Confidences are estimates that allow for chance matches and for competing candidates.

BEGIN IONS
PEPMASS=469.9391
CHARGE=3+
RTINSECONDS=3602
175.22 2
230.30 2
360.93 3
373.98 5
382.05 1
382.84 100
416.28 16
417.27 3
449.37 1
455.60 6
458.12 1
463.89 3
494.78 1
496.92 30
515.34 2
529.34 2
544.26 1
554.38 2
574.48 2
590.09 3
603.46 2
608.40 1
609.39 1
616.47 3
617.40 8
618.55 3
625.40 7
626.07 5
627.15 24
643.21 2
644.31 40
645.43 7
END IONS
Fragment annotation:
m/z 382.84: y(4)++
m/z 644.31: b(4)
m/z 496.92: y(6)++
m/z 416.28: b(2)
m/z 617.40: b(7)++
m/z 645.43: b(4) 13C
m/z 417.27: b(2) 13C
m/z 175.22: y(1)
Best hit: [TMT6plex]-ADIDMTK[TMT6plex]R
Confidence: high
Modified residues: a TMT 6/10/11-plex tag on the N-terminus and a TMT 6/10/11-plex tag on K7
Mass error: -0.2 ppm
Matched intensity: 72%
Backbone bonds with an ion: 3 of 7
Protein: 40S ribosomal protein S18 (PAPYR_10026, A0ABQ8U6V7)
Position in protein: 104-111
Neutral mass: 1406.795 Da

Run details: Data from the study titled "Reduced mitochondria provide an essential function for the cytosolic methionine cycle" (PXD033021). Species of origin: Paratrimastix pyriformis. Sample details: material: cells; tmt channels: differential centrifugation subcellular fractions (LOPIT). Digestion enzyme: trypsin. Mass spectrometer: Orbitrap Fusion. Fragmentation method: CID. Fragments were measured at unit resolution, so match them within 0.5 m/z.